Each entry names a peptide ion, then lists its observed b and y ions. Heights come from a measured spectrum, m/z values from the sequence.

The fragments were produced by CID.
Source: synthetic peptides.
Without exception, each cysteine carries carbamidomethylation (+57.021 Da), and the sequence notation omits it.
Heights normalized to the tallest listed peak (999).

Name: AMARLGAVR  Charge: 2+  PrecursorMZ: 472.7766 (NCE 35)
175.119 <847> y1
203.085 <167> b2
258.169 <82> y5++
272.157 <36> b5++
274.122 <74> b3
274.187 <74> y2
300.668 <26> b6++
336.187 <51> b7++
336.219 <51> y6++
345.224 <97> y3
371.738 <322> y7++
385.721 <68> b8++
402.246 <559> y4
430.223 <175> b4
437.258 <157> y8++
515.330 <420> y5
543.307 <70> b5
600.329 <67> b6
671.366 <288> b7
671.431 <288> y6
742.468 <284> y7
770.434 <999> b8

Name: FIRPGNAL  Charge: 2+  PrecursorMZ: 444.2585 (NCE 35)
132.102 <44> y1
203.139 <65> y2
261.160 <140> b2
286.171 <2> b5++
314.182 <2> y6++
317.182 <6> y3
343.193 <27> b6++
370.724 <11> y7++
374.203 <2> y4
378.711 <999> b7++
417.261 <697> b3
471.256 <638> y5
514.314 <2> b4
571.335 <12> b5
627.357 <467> y6
685.378 <136> b6
740.441 <20> y7
756.415 <308> b7

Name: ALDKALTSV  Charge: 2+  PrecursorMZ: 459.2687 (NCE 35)
185.128 <286> b2
205.118 <268> y2
250.147 <1> b5++
300.155 <51> b3
306.166 <371> y3
357.213 <10> b7++
367.208 <4> y7++
400.729 <205> b8++
419.250 <60> y4
423.750 <71> y8++
428.250 <106> b4
490.287 <57> y5
499.287 <61> b5
612.372 <593> b6
618.382 <82> y6
713.419 <470> b7
733.409 <999> y7
800.451 <318> b8
846.493 <14> y8

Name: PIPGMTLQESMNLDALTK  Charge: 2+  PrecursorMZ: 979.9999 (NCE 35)
308.197 <1> b3
361.245 <4> y3
365.218 <1> b4
432.282 <19> y4
496.259 <7> b5
547.309 <10> y5
597.307 <5> b6
625.308 <2> y11++
660.393 <8> y6
710.391 <9> b7
732.374 <1> y13++
774.436 <18> y7
797.894 <1> y14++
826.405 <1> y15++
838.449 <11> b8
874.932 <999> y16++
905.476 <20> y8
931.474 <15> y17++
967.492 <12> b9
992.508 <35> y9
1054.524 <8> b10
1121.551 <37> y10
1185.564 <10> b11
1249.609 <42> y11
1299.607 <5> b12
1362.693 <22> y12
1412.691 <7> b13
1463.741 <32> y13
1527.718 <16> b14
1594.781 <4> y14
1598.755 <8> b15
1651.803 <6> y15
1711.839 <9> b16
1748.856 <27> y16
1812.887 <5> b17

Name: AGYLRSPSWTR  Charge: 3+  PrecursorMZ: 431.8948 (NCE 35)
129.066 <51> b2
175.119 <7> y1
231.627 <18> y3++
275.143 <1> y4++
276.167 <37> y2
281.161 <31> b5++
292.129 <147> b3
323.669 <105> y5++
324.677 <26> b6++
367.185 <33> y6++
373.203 <39> b7++
405.213 <137> b4
416.719 <74> b8++
445.236 <297> y7++
462.246 <128> y3
501.778 <798> y8++
509.759 <20> b9++
549.278 <61> y4
560.283 <7> b10++
561.314 <24> b5
583.309 <999> y9++
611.820 <543> y10++
646.331 <39> y5
648.346 <58> b6
733.363 <17> y6
745.399 <2> b7
832.431 <10> b8
889.464 <2> y7
1018.510 <1> b9

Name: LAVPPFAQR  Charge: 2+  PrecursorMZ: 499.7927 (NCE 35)
175.119 <3> y1
185.128 <79> b2
261.145 <1> y4++
284.197 <138> b3
303.178 <2> y2
309.672 <6> y5++
358.198 <999> y6++
374.215 <4> y3
381.250 <8> b4
407.732 <222> y7++
443.251 <3> y8++
478.302 <2> b5
521.283 <2> y4
618.336 <23> y5
625.371 <3> b6
696.408 <2> b7
715.389 <457> y6
814.457 <22> y7
824.466 <2> b8
885.494 <2> y8

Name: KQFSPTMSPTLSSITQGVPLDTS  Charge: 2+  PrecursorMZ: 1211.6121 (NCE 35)
404.229 <8> b3
435.209 <2> y4
491.261 <21> b4
532.261 <661> y5
588.314 <4> b5
631.330 <25> y6
653.329 <2> b12++
688.351 <32> y7
689.362 <18> b6
753.387 <5> b14++
816.410 <32> y8
820.402 <121> b7
867.940 <7> b16++
896.451 <26> b17++
907.434 <167> b8
917.457 <100> y9
945.985 <81> b18++
994.512 <8> b19++
1004.487 <12> b9
1030.542 <17> y10
1051.054 <39> b20++
1105.535 <40> b10
1108.567 <78> b21++
1117.573 <32> y11
1159.091 <81> b22++
1218.619 <42> b11
1305.651 <74> b12
1317.690 <11> y13
1392.683 <31> b13
1418.737 <2> y14
1505.767 <177> b14
1515.790 <112> y15
1602.822 <84> y16
1606.815 <72> b15
1733.863 <8> y17
1734.873 <148> b16
1791.895 <39> b17
1834.910 <2> y18
1890.963 <999> b18
1931.963 <42> y19
1988.016 <1> b19

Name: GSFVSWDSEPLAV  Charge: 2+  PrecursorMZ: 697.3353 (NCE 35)
292.129 <36> b3
302.207 <136> y3
391.198 <127> b4
399.260 <386> y4
478.230 <56> b5
528.303 <133> y5
615.335 <180> y6
664.309 <990> b6
730.362 <999> y7
779.336 <116> b7
866.368 <52> b8
916.441 <88> y8
995.411 <324> b9
1003.473 <479> y9
1092.463 <516> b10
1102.542 <30> y10
1205.547 <465> b11
1276.584 <84> b12

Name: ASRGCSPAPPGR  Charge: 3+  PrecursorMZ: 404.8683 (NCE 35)
158.092 <2> b3++
159.076 <4> b2
165.100 <3> y3++
175.119 <12> y1
186.603 <1> b4++
213.627 <283> y4++
232.140 <4> y2
249.145 <3> y5++
266.618 <6> b5++
297.672 <263> y6++
310.134 <58> b6++
315.178 <6> b3
329.193 <88> y3
341.188 <37> y7++
358.661 <100> b7++
372.199 <17> b4
394.179 <999> b8++
421.203 <4> y8++
426.246 <773> y4
442.706 <34> b9++
491.232 <5> b10++
497.283 <49> y5
519.743 <4> b11++
527.764 <7> y10++
532.230 <15> b5
571.280 <6> y11++
594.336 <73> y6
619.262 <117> b6
681.368 <3> y7
716.314 <7> b7
787.352 <92> b8

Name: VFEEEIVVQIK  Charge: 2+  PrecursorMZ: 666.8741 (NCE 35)
247.144 <184> b2
260.197 <111> y2
293.700 <1> y5++
350.242 <1> y6++
376.187 <93> b3
388.255 <484> y3
479.284 <5> y8++
487.324 <999> y4
505.229 <114> b4
543.806 <60> y9++
586.392 <704> y5
617.340 <108> y10++
634.272 <218> b5
699.476 <428> y6
747.356 <427> b6
828.519 <369> y7
846.424 <641> b7
945.493 <502> b8
957.562 <381> y8
1073.551 <145> b9
1086.604 <672> y9
1186.635 <269> b10
1233.672 <28> y10

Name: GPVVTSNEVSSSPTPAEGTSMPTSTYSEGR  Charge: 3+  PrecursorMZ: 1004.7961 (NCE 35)
353.218 <29> b4
448.215 <43> y4
454.266 <54> b5
541.298 <49> b6
564.753 <30> y10++
608.269 <19> y11++
611.278 <73> y5
655.341 <10> b7
687.304 <23> y13++
712.326 <204> y6
784.384 <78> b8
787.344 <18> y15++
799.358 <105> y7
835.870 <300> y16++
883.452 <365> b9
900.406 <48> y8
934.920 <158> y18++
970.484 <210> b10
978.436 <122> y19++
997.458 <999> y9
1057.516 <101> b11
1128.499 <182> y10
1144.548 <145> b12
1215.531 <229> y11
1236.545 <48> y24++
1280.061 <26> y25++
1316.579 <49> y12
1330.585 <259> y26++
1342.649 <212> b14
1373.600 <181> y13
1439.701 <22> b15
1510.738 <66> b16
1639.781 <41> b17
1670.733 <29> y16
1771.780 <26> y17

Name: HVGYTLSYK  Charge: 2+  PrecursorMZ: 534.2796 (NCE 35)
237.135 <348> b2
294.156 <15> b3
310.176 <37> y2
397.208 <46> y3
457.219 <18> b4
461.227 <4> b8++
465.750 <6> y8++
510.292 <25> y4
558.267 <11> b5
611.340 <31> y5
671.351 <33> b6
758.383 <45> b7
774.403 <43> y6
831.425 <999> y7
921.446 <70> b8
930.493 <250> y8

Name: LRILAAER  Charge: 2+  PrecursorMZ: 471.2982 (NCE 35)
175.119 <478> y1
270.192 <223> b2
280.164 <2> y5++
284.202 <2> b5++
304.162 <35> y2
319.721 <6> b6++
375.199 <104> y3
383.277 <50> b3
384.242 <17> b7++
414.756 <88> y7++
446.236 <251> y4
496.361 <114> b4
559.320 <354> y5
567.398 <180> b5
638.435 <326> b6
672.404 <896> y6
767.477 <999> b7